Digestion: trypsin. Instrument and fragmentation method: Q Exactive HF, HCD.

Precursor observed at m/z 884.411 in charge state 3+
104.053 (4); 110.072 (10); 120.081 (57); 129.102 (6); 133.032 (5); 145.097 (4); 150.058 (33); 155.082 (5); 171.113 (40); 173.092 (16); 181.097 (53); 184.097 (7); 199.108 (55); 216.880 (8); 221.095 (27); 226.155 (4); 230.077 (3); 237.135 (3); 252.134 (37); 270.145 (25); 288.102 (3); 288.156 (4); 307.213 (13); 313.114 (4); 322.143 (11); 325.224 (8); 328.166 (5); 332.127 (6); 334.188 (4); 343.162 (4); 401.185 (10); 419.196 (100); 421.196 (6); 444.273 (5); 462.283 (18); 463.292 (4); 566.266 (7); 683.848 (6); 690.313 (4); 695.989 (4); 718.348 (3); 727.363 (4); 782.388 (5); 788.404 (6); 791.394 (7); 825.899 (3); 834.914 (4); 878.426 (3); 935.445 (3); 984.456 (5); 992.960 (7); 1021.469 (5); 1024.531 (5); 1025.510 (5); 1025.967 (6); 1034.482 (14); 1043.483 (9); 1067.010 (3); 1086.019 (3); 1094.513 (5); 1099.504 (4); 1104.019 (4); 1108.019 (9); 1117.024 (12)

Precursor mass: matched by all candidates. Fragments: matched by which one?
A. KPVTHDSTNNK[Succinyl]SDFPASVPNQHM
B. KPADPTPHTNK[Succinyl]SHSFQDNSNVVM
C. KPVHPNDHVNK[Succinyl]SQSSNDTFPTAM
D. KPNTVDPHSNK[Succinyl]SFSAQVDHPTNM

Final answer: C, KPVHPNDHVNK[Succinyl]SQSSNDTFPTAM.

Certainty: 90%
Peaks accounted for: immonium M 104.053; immonium H 110.072; immonium F 120.081; int TA-CO 145.097; y1 150.058; int TA-H2O 155.082; int PT-CO 171.113; int TA 173.092; int PT-H2O 181.097; int PT 199.108; y2 221.095; b2 226.155; int ND 230.077; int VH 237.135; int PTA-H2O 252.134; int PTA 270.145; b3-H2O 307.213; y3 322.143; b3 325.224; int PVH 334.188; int NK[Succinyl] 343.162; y4-H2O 401.185; y4 419.196; b4-H2O 444.273; b4 462.283; y5 566.266; b11 2+ 683.848; b12 2+ 727.363; b13-H2O 2+ 782.388; b7 788.404; b13 2+ 791.394; b14-H2O 2+ 825.899; b14 2+ 834.914; b15 2+ 878.426; b16 2+ 935.445; b17-NH3 2+ 984.456; b17 2+ 992.960; b9 1024.531; b18-H2O 2+ 1034.482; b18 2+ 1043.483; b19-H2O 2+ 1108.019; b19 2+ 1117.024